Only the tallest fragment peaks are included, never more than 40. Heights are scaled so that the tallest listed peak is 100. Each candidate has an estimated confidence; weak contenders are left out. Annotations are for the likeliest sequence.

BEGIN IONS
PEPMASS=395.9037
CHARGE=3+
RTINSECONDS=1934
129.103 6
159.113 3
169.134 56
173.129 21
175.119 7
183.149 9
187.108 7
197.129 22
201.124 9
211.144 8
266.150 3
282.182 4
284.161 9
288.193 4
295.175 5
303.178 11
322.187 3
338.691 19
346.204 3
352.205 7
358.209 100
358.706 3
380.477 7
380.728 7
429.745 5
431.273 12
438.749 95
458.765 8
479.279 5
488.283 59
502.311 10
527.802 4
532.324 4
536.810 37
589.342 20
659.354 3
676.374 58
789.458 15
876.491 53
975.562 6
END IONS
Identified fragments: 159.113 is int. VS-CO | 169.134 is int. PV-CO | 173.129 is int. SL-CO | 175.119 is y1 | 183.149 is a2 | 187.108 is int. VS | 197.129 is int. PV | 201.124 is int. SL | 211.144 is b2 | 266.150 is int. PVS-H2O | 284.161 is int. PVS | 295.175 is y5++ | 303.178 is y2 | 338.691 is y6++ | 358.209 is y10+++ | 429.745 is y8-H2O++ | 431.273 is y3 | 438.749 is y8++ | 479.279 is y9-H2O++ | 488.283 is y9++ | 502.311 is y4 | 527.802 is y10-H2O++ | 536.810 is y10++ | 589.342 is y5 | 659.354 is y6-NH3 | 676.374 is y6 | 789.458 is y7 | 876.491 is y8 | 975.562 is y9
Candidate peptides:
* LPVSLSSAKQR: near certain
Theoretical neutral mass: 1184.6877 Da
Error: +1.3 ppm
Explained intensity: 92%
Protein: Fibroblast growth factor 19 (FGF19, O95750)
Protein positions: 141-151
Protein's organism: Homo sapiens
Precursor neutral mass: 1184.689 Da

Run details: The biological source of the sample is Homo sapiens. The digestion used trypsin. The fragmentation method was HCD.